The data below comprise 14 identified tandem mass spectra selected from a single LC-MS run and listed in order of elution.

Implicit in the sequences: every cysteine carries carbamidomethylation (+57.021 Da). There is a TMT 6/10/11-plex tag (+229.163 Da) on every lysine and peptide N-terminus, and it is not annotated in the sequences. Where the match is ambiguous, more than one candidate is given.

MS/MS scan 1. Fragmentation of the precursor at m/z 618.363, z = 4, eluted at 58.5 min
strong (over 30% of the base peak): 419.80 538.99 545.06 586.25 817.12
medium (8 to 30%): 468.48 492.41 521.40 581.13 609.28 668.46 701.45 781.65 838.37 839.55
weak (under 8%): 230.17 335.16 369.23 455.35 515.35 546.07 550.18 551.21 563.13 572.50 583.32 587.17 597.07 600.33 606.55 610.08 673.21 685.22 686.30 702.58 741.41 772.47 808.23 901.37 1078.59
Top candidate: RKPAPAPVQASAPSADVPPR
P(correct): 90%
Fragment annotation: 369.23 = y3, 419.80 = y8^2+, 455.35 = y9^2+, 468.48 = y4, 492.41 = b10^3+, 521.40 = b11^3+, 545.06 = b12^3+, 583.32 = y5, 668.46 = b16^3+, 701.45 = b17^3+, 741.41 = y7, 781.65 = b11^2+, 817.12 = b12^2+, 838.37 = y8, 839.55 = y8 iso1

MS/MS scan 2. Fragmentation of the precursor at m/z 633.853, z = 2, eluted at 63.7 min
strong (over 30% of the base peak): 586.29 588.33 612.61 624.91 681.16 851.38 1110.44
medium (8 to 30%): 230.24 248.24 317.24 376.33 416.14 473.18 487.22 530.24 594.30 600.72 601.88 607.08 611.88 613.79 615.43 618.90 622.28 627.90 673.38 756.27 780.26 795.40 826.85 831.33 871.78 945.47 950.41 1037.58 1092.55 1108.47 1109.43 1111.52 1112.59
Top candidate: SVAVSTGGGFR
P(correct): 99%
Fragment annotation: 317.24 = b1, 416.14 = b2, 487.22 = b3, 586.29 = b4, 594.30 = y6, 624.91 = precursor-H2O^2+, 673.38 = b5, 681.16 = y7, 756.27 = b6-H2O, 780.26 = y8, 831.33 = b7, 851.38 = y9, 945.47 = b9, 950.41 = y10, 1092.55 = b10

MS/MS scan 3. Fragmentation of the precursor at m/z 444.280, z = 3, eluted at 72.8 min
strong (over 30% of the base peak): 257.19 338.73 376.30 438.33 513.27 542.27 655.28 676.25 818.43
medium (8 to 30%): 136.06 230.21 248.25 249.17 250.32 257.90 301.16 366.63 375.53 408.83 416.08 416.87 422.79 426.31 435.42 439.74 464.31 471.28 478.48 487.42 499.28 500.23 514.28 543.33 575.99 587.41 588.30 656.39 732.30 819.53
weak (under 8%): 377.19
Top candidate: LQALYHK
P(correct): 98%
Fragment annotation: 136.06 = imm Y, 257.19 = y2^2+, 338.73 = y3^2+, 376.30 = y1, 377.19 = y1 iso1, 438.33 = precursor-H2O^3+, 471.28 = b2, 478.48 = b6^2+, 513.27 = y2, 542.27 = b3, 543.33 = b3 iso1, 655.28 = b4, 656.39 = b4 iso1, 676.25 = y3, 818.43 = b5, 819.53 = b5 iso1

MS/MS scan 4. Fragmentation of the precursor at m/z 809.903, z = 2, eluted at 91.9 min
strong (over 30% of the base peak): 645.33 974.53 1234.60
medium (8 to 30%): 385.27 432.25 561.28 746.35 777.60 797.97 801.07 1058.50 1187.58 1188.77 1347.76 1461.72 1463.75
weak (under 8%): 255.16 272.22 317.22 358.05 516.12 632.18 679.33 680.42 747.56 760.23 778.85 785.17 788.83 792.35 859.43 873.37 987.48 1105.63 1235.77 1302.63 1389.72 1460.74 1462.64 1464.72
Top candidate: SDEANLDMELPR
P(correct): 99%
Fragment annotation: 255.16 = y2-NH3, 272.22 = y2, 317.22 = b1, 385.27 = y3, 432.25 = b2, 561.28 = b3, 632.18 = b4, 645.33 = y5, 746.35 = b5, 760.23 = y6, 801.07 = precursor-H2O^2+, 859.43 = b6, 873.37 = y7, 974.53 = b7, 987.48 = y8, 1058.50 = y9, 1105.63 = b8, 1187.58 = y10, 1188.77 = y10 iso1, 1234.60 = b9, 1235.77 = b9 iso1, 1302.63 = y11, 1347.76 = b10

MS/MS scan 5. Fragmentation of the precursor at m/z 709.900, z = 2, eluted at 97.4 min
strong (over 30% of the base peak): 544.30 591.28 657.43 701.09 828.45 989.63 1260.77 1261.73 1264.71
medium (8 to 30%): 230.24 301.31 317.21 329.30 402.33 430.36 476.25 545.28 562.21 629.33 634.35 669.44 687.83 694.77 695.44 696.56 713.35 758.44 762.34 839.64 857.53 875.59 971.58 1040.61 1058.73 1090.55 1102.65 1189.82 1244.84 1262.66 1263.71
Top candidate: SINITVNSWR
P(correct): 99%
Fragment annotation: 317.21 = b1, 402.33 = a2, 430.36 = b2, 544.30 = b3, 562.21 = y4, 657.43 = b4, 701.09 = precursor-H2O^2+, 758.44 = b5, 762.34 = y6, 857.53 = b6, 875.59 = y7, 971.58 = b7, 989.63 = y8, 1040.61 = b8-H2O, 1058.73 = b8, 1102.65 = y9, 1244.84 = b9

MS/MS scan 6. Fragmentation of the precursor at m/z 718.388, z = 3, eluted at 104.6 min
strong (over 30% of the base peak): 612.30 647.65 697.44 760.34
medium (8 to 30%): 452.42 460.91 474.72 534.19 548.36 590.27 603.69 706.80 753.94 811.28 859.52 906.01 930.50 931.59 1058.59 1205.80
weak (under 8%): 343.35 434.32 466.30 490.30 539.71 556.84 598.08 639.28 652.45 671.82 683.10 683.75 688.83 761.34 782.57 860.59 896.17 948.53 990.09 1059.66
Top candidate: LPQENHFQAVLGGVMQR
P(correct): 99%
Fragment annotation: 343.35 = b1, 434.32 = y3, 474.72 = b6^2+, 548.36 = b7^2+, 590.27 = y5, 603.69 = y11^2+ or b8-H2O^2+, 612.30 = b8^2+, 647.65 = y6 or b9^2+, 671.82 = y12^2+, 697.44 = b4 or b10^2+, 753.94 = b11^2+, 760.34 = y7, 761.34 = y7 iso1, 782.57 = b12^2+, 811.28 = b13^2+ or b5, 859.52 = y8, 906.01 = y16^2+, 930.50 = y9, 931.59 = y9 iso1, 948.53 = b6, 990.09 = b16^2+, 1058.59 = y10, 1059.66 = y10 iso1, 1205.80 = y11

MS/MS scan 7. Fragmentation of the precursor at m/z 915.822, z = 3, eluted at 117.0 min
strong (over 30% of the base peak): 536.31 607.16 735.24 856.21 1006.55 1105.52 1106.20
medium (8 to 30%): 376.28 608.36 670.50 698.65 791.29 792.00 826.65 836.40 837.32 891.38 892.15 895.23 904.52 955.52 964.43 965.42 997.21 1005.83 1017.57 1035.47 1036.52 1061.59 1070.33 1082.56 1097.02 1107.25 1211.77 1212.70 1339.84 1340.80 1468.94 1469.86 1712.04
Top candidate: LELLQQQEGAELEAQTQACK
P(correct): 99%
Fragment annotation: 376.28 = y1, 536.31 = y2, 607.16 = y3, 608.36 = y3 iso1, 670.50 = b10^2+ or a4, 698.65 = b4, 735.24 = y4, 791.29 = b12^2+, 826.65 = b5, 836.40 = y5, 837.32 = y5 iso1, 856.21 = b13^2+, 891.38 = b14^2+, 955.52 = b15^2+, 964.43 = y6, 965.42 = y6 iso1, 997.21 = b16-H2O^2+, 1005.83 = b16^2+, 1017.57 = y7-H2O, 1035.47 = y7, 1036.52 = y7 iso1, 1070.33 = b17^2+, 1082.56 = b7, 1105.52 = b18^2+, 1211.77 = b8, 1339.84 = b10, 1340.80 = b10 iso1, 1468.94 = b11

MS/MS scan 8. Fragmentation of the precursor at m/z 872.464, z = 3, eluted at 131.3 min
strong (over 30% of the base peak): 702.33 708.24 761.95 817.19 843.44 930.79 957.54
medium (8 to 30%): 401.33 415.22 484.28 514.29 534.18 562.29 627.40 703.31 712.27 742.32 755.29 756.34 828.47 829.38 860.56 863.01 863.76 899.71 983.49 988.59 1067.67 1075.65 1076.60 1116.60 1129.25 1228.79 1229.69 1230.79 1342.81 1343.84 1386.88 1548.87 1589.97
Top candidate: ESPPDIDTGFFLHIDPATGK
P(correct): 90%
Fragment annotation: 415.22 = y2-H2O, 534.18 = y3, 702.33 = y5, 703.31 = y5 iso1, 755.29 = b5, 817.19 = y13^2+ or y6, 843.44 = b13^2+, 930.79 = y15^2+ or y7, 957.54 = b15^2+, 983.49 = b7, 988.59 = y16^2+, 1067.67 = y8, 1076.60 = y18-H2O^2+, 1129.25 = y19^2+, 1548.87 = b12

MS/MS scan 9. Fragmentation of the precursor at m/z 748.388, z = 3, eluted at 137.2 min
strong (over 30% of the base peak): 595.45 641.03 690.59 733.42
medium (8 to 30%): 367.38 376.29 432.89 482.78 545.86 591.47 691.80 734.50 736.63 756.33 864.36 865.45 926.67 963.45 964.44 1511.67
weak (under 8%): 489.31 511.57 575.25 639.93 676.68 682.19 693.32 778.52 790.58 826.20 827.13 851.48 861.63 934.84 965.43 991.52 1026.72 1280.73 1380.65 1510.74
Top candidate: CGADAFLGCVVMPM(ox)IK
P(correct): 90%
Fragment annotation: 367.38 = y4^2+, 376.29 = y1, 432.89 = y5^2+, 482.78 = b7^2+ or y6^2+, 489.31 = y2, 511.57 = b8^2+, 591.47 = b9^2+, 641.03 = b10^2+, 690.59 = b11^2+, 733.42 = y4, 734.50 = y4 iso1, 756.33 = b12^2+, 851.48 = b6, 864.36 = y5, 865.45 = y5 iso1, 963.45 = y6, 964.44 = b7, 965.43 = b7 iso1, 1280.73 = b10, 1510.74 = b12

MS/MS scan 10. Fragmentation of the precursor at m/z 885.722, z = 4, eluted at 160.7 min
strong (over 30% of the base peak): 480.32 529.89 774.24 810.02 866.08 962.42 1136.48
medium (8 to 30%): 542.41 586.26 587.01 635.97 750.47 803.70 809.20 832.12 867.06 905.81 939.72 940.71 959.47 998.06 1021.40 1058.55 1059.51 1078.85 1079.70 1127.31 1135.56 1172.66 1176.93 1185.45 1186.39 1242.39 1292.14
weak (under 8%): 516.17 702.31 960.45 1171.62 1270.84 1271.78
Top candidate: LAQCQEVLVNDYFLAPLKDEFLENGR
P(correct): 90%
Fragment annotation: 480.32 = b6^2+, 529.89 = b7^2+, 542.41 = b3, 702.31 = b4, 774.24 = y11^2+, 832.12 = b12^2+, 866.08 = y13^2+, 905.81 = b13^2+, 939.72 = y14^2+, 959.47 = b6, 960.45 = b6 iso1, 962.42 = b14^2+, 1021.40 = y15^2+, 1058.55 = b7, 1059.51 = b7 iso1, 1078.85 = y16^2+, 1135.56 = y17^2+, 1171.62 = b8, 1185.45 = y18^2+, 1270.84 = b9

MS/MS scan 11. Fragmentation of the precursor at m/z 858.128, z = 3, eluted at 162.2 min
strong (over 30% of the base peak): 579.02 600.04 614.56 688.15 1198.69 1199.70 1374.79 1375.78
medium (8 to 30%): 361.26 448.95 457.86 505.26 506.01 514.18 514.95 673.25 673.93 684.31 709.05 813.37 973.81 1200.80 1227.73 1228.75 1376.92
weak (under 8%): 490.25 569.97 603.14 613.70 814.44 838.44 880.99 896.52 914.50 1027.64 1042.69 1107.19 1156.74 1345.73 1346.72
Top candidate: NNLIETLEAFPQCPLLESVR
P(correct): 99%
Fragment annotation: 361.26 = y3, 457.86 = b6^2+, 490.25 = y4, 579.02 = b8^2+, 600.04 = y10^2+, 603.14 = y5, 614.56 = b9^2+, 673.25 = y11^2+, 684.31 = b4, 688.15 = b10^2+, 709.05 = y12^2+, 813.37 = y7 or b5, 896.52 = b6-H2O, 914.50 = b6, 973.81 = y8, 1027.64 = b7, 1156.74 = b8, 1198.69 = y10, 1227.73 = b9, 1228.75 = b9 iso1, 1345.73 = y11, 1374.79 = b10, 1375.78 = b10 iso1

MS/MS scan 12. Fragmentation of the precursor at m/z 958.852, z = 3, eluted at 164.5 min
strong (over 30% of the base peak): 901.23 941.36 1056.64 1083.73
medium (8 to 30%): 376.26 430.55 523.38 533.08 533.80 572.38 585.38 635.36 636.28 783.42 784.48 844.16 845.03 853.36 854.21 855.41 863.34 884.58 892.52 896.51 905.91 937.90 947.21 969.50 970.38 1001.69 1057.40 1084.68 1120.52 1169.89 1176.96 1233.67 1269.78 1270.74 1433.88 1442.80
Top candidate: TIQPTLSIWYDGTLSDAFLM(ox)K
P(correct): 99%
Fragment annotation: 376.26 = y1, 523.38 = y2, 572.38 = b3, 585.38 = y8^2+, 783.42 = y4, 853.36 = b13^2+, 896.51 = y13^2+, 901.23 = b14-H2O^2+, 969.50 = y6, 970.38 = b7, 1056.64 = y7, 1083.73 = b8, 1084.68 = b8 iso1, 1120.52 = b18^2+, 1176.96 = b19^2+, 1269.78 = b9, 1442.80 = y11

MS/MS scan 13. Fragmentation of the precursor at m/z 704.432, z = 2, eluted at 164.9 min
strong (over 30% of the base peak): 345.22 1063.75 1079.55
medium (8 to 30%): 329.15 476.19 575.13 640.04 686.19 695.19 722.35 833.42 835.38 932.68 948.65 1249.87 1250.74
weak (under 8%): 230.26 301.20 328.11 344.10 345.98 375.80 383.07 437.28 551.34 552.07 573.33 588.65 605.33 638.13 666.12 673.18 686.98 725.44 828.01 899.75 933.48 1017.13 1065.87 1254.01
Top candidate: VFVFILDGLR
P(correct): 99%
Fragment annotation: 301.20 = a1, 328.11 = y3-NH3, 329.15 = b1, 345.22 = y3, 476.19 = b2, 573.33 = y5, 575.13 = b3, 686.19 = y6, 695.19 = precursor-H2O^2+, 722.35 = b4, 833.42 = y7, 835.38 = b5, 932.68 = y8, 933.48 = y8 iso1, 948.65 = b6, 1063.75 = b7, 1079.55 = y9

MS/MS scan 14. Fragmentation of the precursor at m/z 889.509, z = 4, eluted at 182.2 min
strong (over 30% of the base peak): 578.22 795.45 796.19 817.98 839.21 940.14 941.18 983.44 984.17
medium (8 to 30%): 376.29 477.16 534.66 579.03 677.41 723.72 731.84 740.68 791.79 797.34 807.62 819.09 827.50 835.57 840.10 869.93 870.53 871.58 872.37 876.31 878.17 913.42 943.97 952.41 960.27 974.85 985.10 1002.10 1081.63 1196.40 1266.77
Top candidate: AGSPVPVLTGSLTATALLSPSAEWAIASVTTK
P(correct): 90%
Fragment annotation: 376.29 = y1, 477.16 = y2, 578.22 = y3, 579.03 = y3 iso1, 677.41 = y4, 795.45 = y13^2+, 817.98 = b16-H2O^2+, 835.57 = y6, 839.21 = y14^2+, 940.14 = b18^2+, 952.41 = y16^2+, 983.44 = b19^2+

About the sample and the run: Sample source (organism): Paratrimastix pyriformis. The peptides come from proteins digested with trypsin. Precursors were fragmented using CID; instrument: Orbitrap Fusion. Fragments were measured at unit resolution, so match them within 0.5 m/z.